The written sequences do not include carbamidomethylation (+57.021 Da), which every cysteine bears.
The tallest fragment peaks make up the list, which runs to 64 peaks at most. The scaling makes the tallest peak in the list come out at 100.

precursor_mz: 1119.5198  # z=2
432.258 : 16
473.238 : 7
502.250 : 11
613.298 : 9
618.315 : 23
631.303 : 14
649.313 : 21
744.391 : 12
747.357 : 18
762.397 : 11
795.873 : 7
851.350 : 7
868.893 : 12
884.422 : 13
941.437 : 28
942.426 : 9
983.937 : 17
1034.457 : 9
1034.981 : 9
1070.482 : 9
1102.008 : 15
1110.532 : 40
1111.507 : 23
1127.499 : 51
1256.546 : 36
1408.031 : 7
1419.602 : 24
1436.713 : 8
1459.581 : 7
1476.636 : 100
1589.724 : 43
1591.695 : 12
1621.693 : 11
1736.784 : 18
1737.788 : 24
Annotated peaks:
432.258	y4
618.315	y6 +GE
747.357	y7 +E
884.422	y8 +H
941.437	y9 +G
1070.482	y10 +E
1127.499	y11 +G
1256.546	y12 +E
1419.602	y13 +Y
1476.636	y14 +G
1589.724	y15 +L
1736.784	y16 +F
868.893	y16²⁺
983.937	y18²⁺ +TE
1034.457	y19²⁺ +T
502.250	b5
649.313	b6 +F
762.397	b7 +L
1111.507	b10 +GYE
1459.581	y14-NH3
631.303	b6-H2O
744.391	b7-H2O
1737.788	y16+i
Best candidate: LGTTEFLGYEGEGHEGEGSIR
Probability correct: 0.99
Molecular formula: C96H144N26O36
Calculated monoisotopic mass: 2237.0237 Da
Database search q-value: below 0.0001
Protein match: Alanine--tRNA ligase (alaS, Q1D084)
Taxon: Myxococcus xanthus
Measured neutral mass: 2237.025 Da
Stretches of unproven order: L1-G2, T4-E5, G16-E17, G18-R21

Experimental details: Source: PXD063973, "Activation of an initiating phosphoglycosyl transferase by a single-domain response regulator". Sampled organism(s): Myxococcus xanthus DK 1622. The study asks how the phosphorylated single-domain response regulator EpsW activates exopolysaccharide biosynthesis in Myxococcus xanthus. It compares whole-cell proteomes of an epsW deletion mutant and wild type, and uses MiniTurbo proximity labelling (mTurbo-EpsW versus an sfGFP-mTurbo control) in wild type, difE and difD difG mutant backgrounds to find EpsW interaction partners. Sample details: strain: DK1622 background; material: cells. The peptides come from proteins digested with trypsin. Spectra from Orbitrap Exploris 480, fragmentation method HCD.